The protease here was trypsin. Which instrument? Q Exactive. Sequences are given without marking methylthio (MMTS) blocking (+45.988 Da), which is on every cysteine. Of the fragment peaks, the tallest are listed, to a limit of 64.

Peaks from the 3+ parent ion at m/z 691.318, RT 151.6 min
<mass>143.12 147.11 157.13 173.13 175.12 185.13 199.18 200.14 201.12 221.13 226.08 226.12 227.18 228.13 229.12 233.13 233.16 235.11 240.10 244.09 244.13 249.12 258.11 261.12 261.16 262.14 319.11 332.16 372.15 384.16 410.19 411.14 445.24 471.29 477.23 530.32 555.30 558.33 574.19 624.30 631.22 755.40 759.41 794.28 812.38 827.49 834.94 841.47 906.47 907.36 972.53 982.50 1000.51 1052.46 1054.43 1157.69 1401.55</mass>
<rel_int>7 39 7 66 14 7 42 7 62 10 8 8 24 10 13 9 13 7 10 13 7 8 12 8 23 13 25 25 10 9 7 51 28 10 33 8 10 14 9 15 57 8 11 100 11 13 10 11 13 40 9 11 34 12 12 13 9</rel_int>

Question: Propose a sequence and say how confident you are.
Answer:
1. LPYAIAGSGSTFIYGYCDK 90%

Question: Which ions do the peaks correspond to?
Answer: y1 147.11, y2 262.14, y3 411.14, y4 574.19, y5 631.22, y6 794.28, y7 907.36, y8 1054.43, b4 445.24, b5 558.33, y2-H2O 244.13, b8-H2O 755.40, b11-H2O 1000.51, int PYA 332.16

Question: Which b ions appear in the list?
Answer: b4 and b5.

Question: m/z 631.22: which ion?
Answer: That peak, m/z 631.22, is y5: the last 5 residues (GYCDK), charge 1+.

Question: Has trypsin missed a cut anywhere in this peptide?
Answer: Missed cleavages: none.